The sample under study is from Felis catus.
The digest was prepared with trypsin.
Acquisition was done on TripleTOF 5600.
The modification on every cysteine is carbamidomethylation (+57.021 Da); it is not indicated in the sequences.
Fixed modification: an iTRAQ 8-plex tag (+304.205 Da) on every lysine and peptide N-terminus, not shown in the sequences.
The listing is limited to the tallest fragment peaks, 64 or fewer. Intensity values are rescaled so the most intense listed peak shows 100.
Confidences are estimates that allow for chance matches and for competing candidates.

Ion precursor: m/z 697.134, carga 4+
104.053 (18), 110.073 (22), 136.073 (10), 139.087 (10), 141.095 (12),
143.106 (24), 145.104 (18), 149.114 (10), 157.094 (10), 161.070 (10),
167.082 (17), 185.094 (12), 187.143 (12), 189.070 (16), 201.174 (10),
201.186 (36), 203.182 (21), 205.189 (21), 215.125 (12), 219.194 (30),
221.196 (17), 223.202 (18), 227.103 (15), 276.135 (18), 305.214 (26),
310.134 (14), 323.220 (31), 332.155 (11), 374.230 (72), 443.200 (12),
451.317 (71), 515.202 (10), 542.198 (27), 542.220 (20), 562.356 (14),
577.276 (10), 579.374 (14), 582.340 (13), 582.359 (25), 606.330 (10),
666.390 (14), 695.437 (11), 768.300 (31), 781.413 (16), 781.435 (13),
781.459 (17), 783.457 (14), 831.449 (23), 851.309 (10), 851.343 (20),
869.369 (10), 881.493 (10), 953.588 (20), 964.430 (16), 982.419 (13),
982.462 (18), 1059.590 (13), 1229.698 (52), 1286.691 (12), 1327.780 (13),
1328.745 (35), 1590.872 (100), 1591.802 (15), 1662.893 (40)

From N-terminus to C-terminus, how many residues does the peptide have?
Residue count: 16.

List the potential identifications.
KTDFEVFDALMVDSQK
Assignment confidence: secure, 99%

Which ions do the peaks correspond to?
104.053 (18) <imm. M>, 110.073 (22) <unassigned>, 136.073 (10) <unassigned>, 139.087 (10) <unassigned>, 141.095 (12) <unassigned>,
143.106 (24) <unassigned>, 145.104 (18) <unassigned>, 149.114 (10) <unassigned>, 157.094 (10) <unassigned>, 161.070 (10) <unassigned>,
167.082 (17) <unassigned>, 185.094 (12) <unassigned>, 187.143 (12) <unassigned>, 189.070 (16) <unassigned>, 201.174 (10) <unassigned>,
201.186 (36) <unassigned>, 203.182 (21) <unassigned>, 205.189 (21) <unassigned>, 215.125 (12) <unassigned>, 219.194 (30) <unassigned>,
221.196 (17) <unassigned>, 223.202 (18) <unassigned>, 227.103 (15) <unassigned>, 276.135 (18) <unassigned>, 305.214 (26) <tag ion>,
310.134 (14) <unassigned>, 323.220 (31) <unassigned>, 332.155 (11) <unassigned>, 374.230 (72) <unassigned>, 443.200 (12) <unassigned>,
451.317 (71) <y1>, 515.202 (10) <unassigned>, 542.198 (27) <unassigned>, 542.220 (20) <unassigned>, 562.356 (14) <y2-NH3>,
577.276 (10) <unassigned>, 579.374 (14) <y2>, 582.340 (13) <unassigned>, 582.359 (25) <unassigned>, 606.330 (10) <unassigned>,
666.390 (14) <unassigned>, 695.437 (11) <unassigned>, 768.300 (31) <unassigned>, 781.413 (16) <unassigned>, 781.435 (13) <y4>,
781.459 (17) <unassigned>, 783.457 (14) <unassigned>, 831.449 (23) <b9++>, 851.309 (10) <unassigned>, 851.343 (20) <unassigned>,
869.369 (10) <unassigned>, 881.493 (10) <unassigned>, 953.588 (20) <b3>, 964.430 (16) <unassigned>, 982.419 (13) <unassigned>,
982.462 (18) <unassigned>, 1059.590 (13) <unassigned>, 1229.698 (52) <b5>, 1286.691 (12) <unassigned>, 1327.780 (13) <unassigned>,
1328.745 (35) <b6>, 1590.872 (100) <b8>, 1591.802 (15) <unassigned>, 1662.893 (40) <unassigned>

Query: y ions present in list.
y1, y2 and y4.

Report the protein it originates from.
5'-AMP-activated protein kinase subunit beta-1 (PRKAB1, A0ABI7ZND4), residues 157 to 172.